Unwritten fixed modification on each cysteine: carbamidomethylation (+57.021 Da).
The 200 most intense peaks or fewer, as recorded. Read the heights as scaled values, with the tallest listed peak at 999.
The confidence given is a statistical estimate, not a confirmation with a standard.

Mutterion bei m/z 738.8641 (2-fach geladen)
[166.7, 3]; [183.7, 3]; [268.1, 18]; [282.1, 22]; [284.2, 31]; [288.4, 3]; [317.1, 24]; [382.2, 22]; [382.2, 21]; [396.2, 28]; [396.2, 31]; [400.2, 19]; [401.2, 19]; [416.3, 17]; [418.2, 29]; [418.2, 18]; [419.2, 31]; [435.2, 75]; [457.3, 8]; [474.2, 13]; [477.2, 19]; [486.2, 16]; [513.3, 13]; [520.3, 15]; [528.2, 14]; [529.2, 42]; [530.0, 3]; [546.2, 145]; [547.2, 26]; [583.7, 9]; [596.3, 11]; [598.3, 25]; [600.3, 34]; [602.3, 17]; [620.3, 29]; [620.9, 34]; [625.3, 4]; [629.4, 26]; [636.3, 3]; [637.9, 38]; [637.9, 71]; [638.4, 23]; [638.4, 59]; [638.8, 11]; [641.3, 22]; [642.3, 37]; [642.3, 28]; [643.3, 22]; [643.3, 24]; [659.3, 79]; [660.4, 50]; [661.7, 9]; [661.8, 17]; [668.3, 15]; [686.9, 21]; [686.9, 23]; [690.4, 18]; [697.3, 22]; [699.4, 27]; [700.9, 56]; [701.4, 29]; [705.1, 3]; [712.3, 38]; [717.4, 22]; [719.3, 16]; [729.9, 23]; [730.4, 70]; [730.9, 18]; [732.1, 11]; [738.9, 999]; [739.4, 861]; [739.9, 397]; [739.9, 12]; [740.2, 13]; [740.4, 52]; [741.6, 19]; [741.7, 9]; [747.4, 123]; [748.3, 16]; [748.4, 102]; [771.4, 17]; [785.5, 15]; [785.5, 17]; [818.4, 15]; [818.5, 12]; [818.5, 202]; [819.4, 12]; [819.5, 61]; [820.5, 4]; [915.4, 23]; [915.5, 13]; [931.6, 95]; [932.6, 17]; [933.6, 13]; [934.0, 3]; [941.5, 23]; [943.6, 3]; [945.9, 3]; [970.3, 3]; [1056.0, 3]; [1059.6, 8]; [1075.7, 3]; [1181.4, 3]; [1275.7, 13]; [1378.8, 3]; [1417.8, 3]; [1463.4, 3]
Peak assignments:
y7	818.5
b5	546.2
y6	747.4
y8	931.6
b6	659.3
y11++	637.9
y5	660.4
b5-NH3	529.2
b7-H2O	712.3
b6-NH3	642.3
b4	418.2
b5 isotope	547.2
b3	317.1
precursor-H2O++	729.9
b9-NH3	915.4
b6-H2O	641.3
b4-H2O	400.2
b4-NH3	401.2
y3	416.3
y6 isotope	748.3
b5-H2O	528.2
y7 isotope	819.4
y8-H2O++	457.3
y9	1059.6
Proposed sequence: SDNTQLASDELRK
Match confidence: almost certain
Also possible: n/a
Chemical formula: C59H101N19O25
Calculated monoisotopic mass: 1475.7216 Da
Error: -5.4 ppm
Share of listed intensity explained: 23%
Bonds covered: 8 of 12
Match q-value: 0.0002
Protein: Syntaxin PEP12 (PEP12, P32854)
Observed mass: 1475.714 Da
Termini: one end was not made by the enzyme
Order taken from the database: S1-D2, D9-E10, L11-K13

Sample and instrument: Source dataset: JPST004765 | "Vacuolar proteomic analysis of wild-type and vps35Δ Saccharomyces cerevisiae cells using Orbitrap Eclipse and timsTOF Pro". Sample source (organism): Saccharomyces cerevisiae. Experimental condition: strain: BY4741; material: isolated vacuoles; genotype: wild type; time: stationary phase. Digestion enzyme: trypsin. Fragment tolerance: 0.5 m/z.